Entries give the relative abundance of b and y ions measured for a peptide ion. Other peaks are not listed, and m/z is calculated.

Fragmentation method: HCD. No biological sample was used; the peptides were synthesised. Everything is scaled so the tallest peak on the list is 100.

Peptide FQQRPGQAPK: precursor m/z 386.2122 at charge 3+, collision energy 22
[147.113 2] = y1
[244.166 6] = y2
[276.134 15] = b2
[280.651 5] = b4 2+
[299.171 2] = y6 2+
[315.203 1] = y3
[377.222 7] = y7 2+
[421.717 2] = b7 2+
[441.251 100] = y8 2+
[457.236 4] = b8 2+
[505.281 49] = y9 2+
[560.294 1] = b4
[597.336 4] = y6
[913.464 1] = b8

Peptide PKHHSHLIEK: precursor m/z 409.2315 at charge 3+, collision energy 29
[147.113 100] = y1
[226.155 29] = b2
[276.155 40] = y2
[419.228 57] = b7 2+
[432.240 33] = y7 2+
[475.770 43] = b8 2+
[500.770 48] = y8 2+
[502.324 34] = y4
[1000.532 36] = y8

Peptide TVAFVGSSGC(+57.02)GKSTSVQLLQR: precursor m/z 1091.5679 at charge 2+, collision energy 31
[175.119 25] = y1
[201.123 45] = b2
[272.160 100] = b3
[303.178 25] = y2
[416.262 23] = y3
[419.229 60] = b4
[518.297 12] = b5
[529.346 17] = y4
[657.404 25] = y5
[717.380 7] = y13 2+
[756.473 14] = y6
[760.896 8] = y14 2+
[804.412 14] = y15 2+
[832.923 46] = y16 2+
[843.505 18] = y7
[882.457 33] = y17 2+
[944.552 23] = y8
[955.991 34] = y18 2+
[991.510 54] = y19 2+
[1031.584 70] = y9
[1159.679 9] = y10
[1216.701 24] = y11
[1376.731 11] = y12
[1433.753 30] = y13
[1520.785 23] = y14
[1607.817 23] = y15
[1664.839 78] = y16
[1763.907 22] = y17

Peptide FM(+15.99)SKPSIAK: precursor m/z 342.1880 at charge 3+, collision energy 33
[147.113 95] = y1
[218.150 63] = y2
[258.163 17] = y5 2+
[295.111 10] = b2
[331.234 14] = y3
[365.727 5] = y7 2+
[418.266 28] = y4
[439.244 4] = y8 2+
[515.319 100] = y5
[643.414 10] = y6
[730.446 5] = y7

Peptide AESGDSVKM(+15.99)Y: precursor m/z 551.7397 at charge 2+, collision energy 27
[182.081 13] = y1
[201.087 81] = b2
[288.119 11] = b3
[329.117 16] = y2
[345.140 1] = b4
[379.673 1] = y6 2+
[387.685 1] = b8 2+
[408.184 1] = y7 2+
[451.700 13] = y8 2+
[457.212 34] = y3
[460.167 5] = b5
[461.203 3] = b9 2+
[516.221 4] = y9 2+
[547.199 2] = b6
[556.280 10] = y4
[643.312 19] = y5
[646.268 6] = b7
[758.339 12] = y6
[774.363 6] = b8
[815.360 25] = y7
[902.392 100] = y8
[921.398 8] = b9
[1031.435 3] = y9

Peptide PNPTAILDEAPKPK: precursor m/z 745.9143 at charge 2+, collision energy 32
[147.113 4] = y1
[212.103 100] = b2
[244.166 46] = y2
[309.156 3] = b3
[372.261 4] = y3
[410.203 6] = b4
[449.256 1] = y8 2+
[469.313 40] = y4
[481.241 12] = b5
[505.798 1] = y9 2+
[540.350 23] = y5
[541.316 3] = y10 2+
[591.840 4] = y11 2+
[594.325 8] = b6
[640.366 54] = y12 2+
[669.393 22] = y6
[697.388 8] = y13 2+
[707.409 4] = b7
[784.420 36] = y7
[822.436 3] = b8
[897.504 64] = y8
[951.478 2] = b9
[1010.588 42] = y9
[1022.515 3] = b10
[1081.625 37] = y10
[1182.673 22] = y11
[1247.663 1] = b12
[1279.726 99] = y12
[1393.769 5] = y13

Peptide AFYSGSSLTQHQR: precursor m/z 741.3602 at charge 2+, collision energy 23
[175.119 8] = y1
[219.113 18] = b2
[303.178 17] = y2
[382.176 10] = b3
[440.236 21] = y3
[469.208 10] = b4
[507.260 12] = y9 2+
[550.776 34] = y10 2+
[568.295 16] = y4
[632.307 100] = y11 2+
[669.343 30] = y5
[705.842 13] = y12 2+
[782.427 12] = y6
[869.459 18] = y7
[956.491 16] = y8
[1013.512 29] = y9
[1100.544 53] = y10
[1179.543 13] = b11
[1263.608 19] = y11
[1307.601 8] = b12